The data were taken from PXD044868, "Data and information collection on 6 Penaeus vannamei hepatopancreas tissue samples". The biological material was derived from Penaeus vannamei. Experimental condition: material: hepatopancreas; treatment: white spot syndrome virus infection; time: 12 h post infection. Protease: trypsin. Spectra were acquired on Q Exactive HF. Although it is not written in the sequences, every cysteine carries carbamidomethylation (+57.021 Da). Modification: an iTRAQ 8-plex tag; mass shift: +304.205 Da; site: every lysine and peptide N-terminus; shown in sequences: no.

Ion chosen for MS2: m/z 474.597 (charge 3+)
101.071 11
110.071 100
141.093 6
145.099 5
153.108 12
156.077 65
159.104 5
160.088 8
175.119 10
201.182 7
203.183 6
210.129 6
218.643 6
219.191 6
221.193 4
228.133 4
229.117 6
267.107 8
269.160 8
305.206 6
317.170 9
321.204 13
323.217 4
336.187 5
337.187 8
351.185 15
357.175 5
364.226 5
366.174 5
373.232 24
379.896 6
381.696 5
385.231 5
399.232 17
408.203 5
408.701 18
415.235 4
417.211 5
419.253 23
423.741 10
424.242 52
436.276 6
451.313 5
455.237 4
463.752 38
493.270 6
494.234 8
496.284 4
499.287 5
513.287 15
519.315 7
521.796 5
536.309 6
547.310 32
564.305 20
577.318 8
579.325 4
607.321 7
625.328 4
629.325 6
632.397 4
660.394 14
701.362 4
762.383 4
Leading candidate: NQIHEVQIH
Estimated confidence: 0.99
Alternatives: none found
Modified residues: only the fixed ones; Molecular formula: C55[13C]7H100N19[15N]O18; Monoisotopic mass: 1420.7730 Da; Cleavages seen: 8 of 8; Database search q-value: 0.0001; From protein: Putative myosin heavy chain, non-muscle-like (C7M84_023302, A0A3R7MQU7); Position in protein: 605-613; Precursor neutral mass: 1420.769 Da; Termini: one end was not made by the enzyme; Order not fixed by the main ion series: none
Fragment ions: Q immonium at 101.071 | H immonium at 110.071 | y1 at 156.077 | int VQ at 228.133 | int EV at 229.117 | int HE at 267.107 | y2 at 269.160 | int EVQ at 357.175 | int HEV at 366.174 | y6^2 at 381.696 | b4^2 at 399.232 | b1 at 419.253 | b5-NH3^2 at 455.237 | b5^2 at 463.752 | y8-H2O^2 at 493.270 | int HEVQ at 494.234 | y4 at 496.284 | b6^2 at 513.287 | a2 at 519.315 | b2 at 547.310 | b7^2 at 577.318 | y5-H2O at 607.321 | y5 at 625.328 | a3 at 632.397 | b3 at 660.394 | y6 at 762.383